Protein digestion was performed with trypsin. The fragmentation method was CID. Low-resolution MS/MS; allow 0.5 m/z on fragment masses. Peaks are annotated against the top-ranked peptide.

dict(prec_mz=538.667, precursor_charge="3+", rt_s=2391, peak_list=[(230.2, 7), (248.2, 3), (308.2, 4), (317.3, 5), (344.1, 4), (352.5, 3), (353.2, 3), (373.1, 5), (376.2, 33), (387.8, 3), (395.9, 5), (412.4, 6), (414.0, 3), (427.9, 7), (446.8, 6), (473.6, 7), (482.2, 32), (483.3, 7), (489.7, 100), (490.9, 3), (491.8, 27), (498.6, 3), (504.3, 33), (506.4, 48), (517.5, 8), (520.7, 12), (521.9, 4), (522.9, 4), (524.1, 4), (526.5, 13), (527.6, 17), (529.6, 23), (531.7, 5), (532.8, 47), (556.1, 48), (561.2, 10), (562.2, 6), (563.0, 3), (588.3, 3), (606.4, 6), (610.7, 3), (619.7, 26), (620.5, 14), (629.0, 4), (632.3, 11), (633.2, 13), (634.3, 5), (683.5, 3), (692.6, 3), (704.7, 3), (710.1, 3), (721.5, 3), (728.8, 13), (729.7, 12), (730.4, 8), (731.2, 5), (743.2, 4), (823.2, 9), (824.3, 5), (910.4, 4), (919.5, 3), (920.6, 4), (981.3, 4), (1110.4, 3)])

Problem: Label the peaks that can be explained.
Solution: 376.2 y1+ | 427.9 b5++ | 491.8 b6++ | 527.6 b7++ | 532.8 precursor-H2O+++ | 561.2 y3+ | 619.7 b9++ | 632.3 y4+

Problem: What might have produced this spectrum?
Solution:
* (+229.16)-RVQIQQAANK(+229.16) (confidence 85%)

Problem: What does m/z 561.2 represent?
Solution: At m/z 561.2 the ion is y3+, which denotes the last 3 residues (ANK), charge 1+.

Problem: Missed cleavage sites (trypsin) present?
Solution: 1, on the C-terminal side of R1.

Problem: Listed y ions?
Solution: y1, y3 and y4.

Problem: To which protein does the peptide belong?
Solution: Ral guanine nucleotide dissociation stimulator-like 1 (RGL1, Q9NZL6, Homo sapiens), residues 31 to 40; number of other genes with the same peptide: 1.